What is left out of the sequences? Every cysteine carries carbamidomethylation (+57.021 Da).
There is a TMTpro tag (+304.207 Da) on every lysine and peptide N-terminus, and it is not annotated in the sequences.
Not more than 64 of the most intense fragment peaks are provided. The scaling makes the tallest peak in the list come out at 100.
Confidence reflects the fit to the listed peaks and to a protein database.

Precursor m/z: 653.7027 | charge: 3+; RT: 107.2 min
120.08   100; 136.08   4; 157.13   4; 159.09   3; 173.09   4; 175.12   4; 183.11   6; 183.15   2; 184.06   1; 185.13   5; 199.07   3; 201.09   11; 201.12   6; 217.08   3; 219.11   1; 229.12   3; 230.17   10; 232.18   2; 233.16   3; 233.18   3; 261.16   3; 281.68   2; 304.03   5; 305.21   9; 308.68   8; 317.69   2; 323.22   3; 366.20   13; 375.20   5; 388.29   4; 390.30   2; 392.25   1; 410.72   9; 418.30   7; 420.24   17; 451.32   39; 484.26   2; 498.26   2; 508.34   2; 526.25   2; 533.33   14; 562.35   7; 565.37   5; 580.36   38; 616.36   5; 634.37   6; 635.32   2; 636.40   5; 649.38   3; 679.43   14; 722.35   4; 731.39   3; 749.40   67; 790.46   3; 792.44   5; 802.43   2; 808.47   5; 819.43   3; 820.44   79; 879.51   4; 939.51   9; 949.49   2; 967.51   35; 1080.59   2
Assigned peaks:
- 451.32: y1
- 580.36: y2
- 679.43: y3
- 808.47: y4
- 879.51: y5
- 420.24: b1
- 533.33: b2
- 634.37: b3
- 749.40: b4
- 820.44: b5
- 967.51: b6
- 1080.59: b7
- 562.35: y2-H2O
- 281.68: y2-H2O++
- 790.46: y4-H2O
- 616.36: b3-H2O
- 731.39: b4-H2O
- 802.43: b5-H2O
- 949.49: b6-H2O
- 392.25: a1
- 792.44: a5
- 939.51: a6
- 157.13: LA-CO internal
- 173.09: AE-CO internal
- 185.13: LA internal
- 199.07: TD-H2O internal
- 201.09: AE internal
- 201.12: EV-CO internal
- 217.08: TD internal
- 219.11: AF internal
- 229.12: EV internal
- 233.16: FL-CO internal
- 261.16: FL internal
- 120.08: imm. F
- 305.21: cleaved tag
Interpretation: DLTDAFLAEVEK, confident, 99%
PTMs: only the fixed ones
Molecular formula: C76[13C]14H145N15[15N]4O28
Calculated mass: 1958.0858 Da
Error: +0.3 ppm
Explained intensity: 81%
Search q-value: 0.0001
Measured neutral mass: 1958.086 Da

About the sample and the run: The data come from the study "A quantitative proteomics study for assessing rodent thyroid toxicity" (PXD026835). Sample organism: Rattus norvegicus. Sample conditions: strain: Wistar (RjHan:WI), male; material: liver; fraction: 2. Enzyme used for proteolysis: trypsin. Instrument: Q Exactive HF; fragmentation: HCD.